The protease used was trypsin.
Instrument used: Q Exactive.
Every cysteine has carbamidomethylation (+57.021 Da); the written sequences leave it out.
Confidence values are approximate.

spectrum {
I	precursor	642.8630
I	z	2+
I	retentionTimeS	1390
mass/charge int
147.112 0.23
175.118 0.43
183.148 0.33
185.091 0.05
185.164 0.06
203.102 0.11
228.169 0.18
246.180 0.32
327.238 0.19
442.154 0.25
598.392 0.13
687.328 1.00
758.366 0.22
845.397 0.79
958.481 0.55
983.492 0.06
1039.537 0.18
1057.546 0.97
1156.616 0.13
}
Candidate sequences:
- KVVISAPGGN(deam)DVK (prob. 90%)
Theoretical neutral mass: 1283.7085 Da
Mass error: +2.3 ppm
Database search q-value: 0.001
Observed mass: 1283.711 Da
Residues the ladder does not order: P7-D11
Interpreted peaks: 147.11 is y1 | 228.17 is b2 | 246.18 is y2 | 327.24 is b3 | 442.15 is int PGGN(deam)D | 598.39 is b6 | 687.33 is y7 | 758.37 is y8 | 845.40 is y9 | 958.48 is y10 | 1039.54 is b11 | 1057.55 is y11 | 1156.62 is y12